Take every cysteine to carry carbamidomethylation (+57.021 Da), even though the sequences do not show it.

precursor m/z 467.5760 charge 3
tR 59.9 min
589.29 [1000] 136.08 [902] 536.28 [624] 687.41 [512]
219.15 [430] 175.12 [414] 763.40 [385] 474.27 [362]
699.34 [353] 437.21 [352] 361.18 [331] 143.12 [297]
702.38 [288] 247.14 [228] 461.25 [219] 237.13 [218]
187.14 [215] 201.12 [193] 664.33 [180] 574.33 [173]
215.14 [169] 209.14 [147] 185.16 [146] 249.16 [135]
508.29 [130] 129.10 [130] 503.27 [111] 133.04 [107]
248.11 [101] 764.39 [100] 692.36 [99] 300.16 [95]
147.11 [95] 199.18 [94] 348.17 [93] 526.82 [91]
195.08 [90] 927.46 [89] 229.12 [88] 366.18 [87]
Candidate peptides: {"HVEAVYIDIADR": "99%"}
Modifications: none
Precursor mass error: -2.4 ppm
Neutral mass: 1399.706 Da
Identified fragments:
m/z 175.12: y_1
m/z 361.18: y_3
m/z 474.27: y_4
m/z 589.29: y_5
m/z 702.38: y_6
m/z 237.13: b_2
m/z 366.18: b_3
m/z 437.21: b_4
m/z 536.28: b_5
m/z 699.34: b_6
m/z 927.46: b_8
m/z 348.17: b_3-H2O
m/z 209.14: a_2
m/z 508.29: a_5
m/z 201.12: int VE-CO
m/z 229.12: int VE
m/z 300.16: int VEA
m/z 136.08: imm. Y

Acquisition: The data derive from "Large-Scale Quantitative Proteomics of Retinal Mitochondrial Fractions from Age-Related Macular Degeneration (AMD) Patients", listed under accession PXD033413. This sample is of Homo sapiens origin. Proteins were digested with trypsin. Measurements were performed with Orbitrap Fusion Lumos as the instrument.